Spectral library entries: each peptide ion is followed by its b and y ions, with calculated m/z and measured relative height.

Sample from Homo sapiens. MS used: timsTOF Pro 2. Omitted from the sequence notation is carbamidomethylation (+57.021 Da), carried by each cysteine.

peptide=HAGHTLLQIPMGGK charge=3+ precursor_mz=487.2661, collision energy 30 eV
309.161	100	b6^2
365.703	94	b7^2
403.184	90	b4
429.733	94	b8^2
486.275	70	b9^2
489.249	76	y5
504.231	69	b5
600.321	17	b11^2
617.315	28	b6
730.392	80	y7

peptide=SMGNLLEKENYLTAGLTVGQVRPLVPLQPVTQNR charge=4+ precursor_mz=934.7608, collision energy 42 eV
276.101	36	b3
357.698	52	y6^2
390.144	18	b4
417.220	21	y3
421.728	24	y7^2
503.228	38	b5
518.268	54	y4
526.796	60	y9^2
616.312	36	b6
640.303	40	b11^2
696.845	35	b12^2
714.389	64	y6
745.355	40	b7
747.369	32	b13^2
759.449	34	y13^2
808.983	50	y14^2
811.398	37	b15^2
842.448	14	y7
867.940	59	b16^2
873.013	42	y15^2
873.450	32	b8
901.523	73	y16^2
951.058	100	y17^2
955.532	21	y8
967.998	27	b18^2
996.509	30	b19^2
1001.581	17	y18^2
1002.492	30	b9
1052.585	39	y9
1058.124	38	y19^2
1060.538	27	b20^2
1086.634	30	y20^2
1116.535	20	b10
1122.153	36	y21^2
1172.677	22	y22^2
1188.123	23	b22^2
1229.219	16	y23^2
1279.599	12	b11
1342.726	28	b25^2
1392.683	27	b12
1493.730	54	b13

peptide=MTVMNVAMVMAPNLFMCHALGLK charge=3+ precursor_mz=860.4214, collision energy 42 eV
233.095	49	b2
332.164	39	b3
430.302	57	y4
463.204	91	b4
501.340	39	y5
577.247	73	b5
638.398	34	y6
676.316	11	b6
700.862	64	y12^2
736.381	100	y13^2
747.353	28	b7
798.429	35	y7
801.901	79	y14^2
851.435	84	y15^2
878.393	11	b8
916.956	59	y16^2
929.470	16	y8
952.474	5	y17^2
977.462	16	b9
1002.008	46	y18^2
1059.030	27	y19^2
1076.538	45	y9
1108.502	23	b10
1174.084	34	y21^2
1179.539	16	b11
1400.718	51	y12
1471.755	31	y13
1602.795	21	y14

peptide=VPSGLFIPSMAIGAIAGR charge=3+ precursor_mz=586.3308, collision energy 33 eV
303.178	20	y3
416.262	18	y4
487.299	34	y5
522.287	43	y11^2
544.320	100	y6
601.334	55	b6
657.404	50	y7
714.419	59	b7
728.441	46	y8
859.482	16	y9
898.503	38	b9
946.514	21	y10
1029.544	31	b10
1043.567	12	y11
1100.581	3	b11

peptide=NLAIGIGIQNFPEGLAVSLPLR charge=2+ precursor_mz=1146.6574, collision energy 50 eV
299.171	72	b3
385.256	97	y3
412.255	68	b4
469.277	32	b5
498.340	57	y4
582.361	100	b6
585.372	37	y5
639.382	58	b7
684.440	23	y6
752.466	70	b8
755.477	60	y7
868.561	22	y8
880.525	28	b9
994.568	25	b10
1141.636	66	b11
1151.678	48	y11
1298.747	32	y12
1653.932	44	y15

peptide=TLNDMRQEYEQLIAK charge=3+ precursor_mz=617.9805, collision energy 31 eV
218.150	10	y2
331.234	7	y3
430.208	18	b7^2
444.318	8	y4
494.729	13	b8^2
572.377	15	y5
576.261	8	b9^2
639.346	10	y10^2
640.782	11	b10^2
701.419	12	y6
704.866	35	y11^2
731.350	9	b6
762.380	37	y12^2
819.401	100	y13^2
853.414	8	b14^2
859.409	20	b7
864.483	8	y7
875.943	17	y14^2
988.452	16	b8
993.525	11	y8
1121.584	9	y9
1280.558	5	b10
1521.700	6	b12

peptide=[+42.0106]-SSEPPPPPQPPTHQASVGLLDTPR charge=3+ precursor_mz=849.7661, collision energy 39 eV
346.124	35	b3
373.219	61	y3
443.177	32	b4
540.230	41	b5
601.330	23	y5
637.283	18	b6
647.349	44	y12^2
714.414	30	y6
734.336	4	b7
771.436	29	y7
794.926	39	y15^2
907.481	30	y17^2
956.008	47	y18^2
957.536	25	y9
959.447	48	b9
1004.534	36	y19^2
1028.573	41	y10
1053.061	49	y20^2
1101.587	100	y21^2

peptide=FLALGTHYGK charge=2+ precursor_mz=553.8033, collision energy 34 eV
261.160	34	b2
504.257	57	y4
662.326	85	y6
740.409	30	b7
775.410	42	y7
846.447	100	y8
959.531	16	y9

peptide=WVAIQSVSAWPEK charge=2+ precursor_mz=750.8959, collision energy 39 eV
286.155	97	b2
357.192	95	b3
373.208	77	y3
470.276	39	b4
559.287	85	y4
598.335	37	b5
630.325	36	y5
685.367	21	b6
717.357	55	y6
784.435	30	b7
816.425	29	y7
903.457	26	y8
942.504	13	b9
1031.516	100	y9
1128.584	8	b10
1144.600	46	y10
1215.637	86	y11
1225.636	34	b11
1314.705	28	y12

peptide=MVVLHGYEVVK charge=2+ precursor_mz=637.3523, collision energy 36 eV
637.349	100	b6
637.356	45	y5
831.436	51	y7
1043.588	68	y9
1142.657	60	y10

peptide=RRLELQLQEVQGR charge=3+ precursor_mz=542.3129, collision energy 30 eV
360.199	76	y3
459.267	25	y4
519.314	71	b8^2
588.310	43	y5
716.369	29	y6
725.910	85	b12^2
957.511	100	y8

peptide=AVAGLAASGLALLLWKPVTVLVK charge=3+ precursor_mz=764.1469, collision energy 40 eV
299.171	100	b4
359.265	66	y3
412.255	73	b5
483.293	57	b6
755.503	33	y7
825.539	53	y15^2
869.055	60	y16^2
883.598	59	y8
904.574	97	y17^2
940.093	47	y18^2
996.635	41	y19^2
1025.145	30	y20^2
1060.664	74	y21^2
1069.677	85	y9
1182.761	19	y10
1295.845	39	y11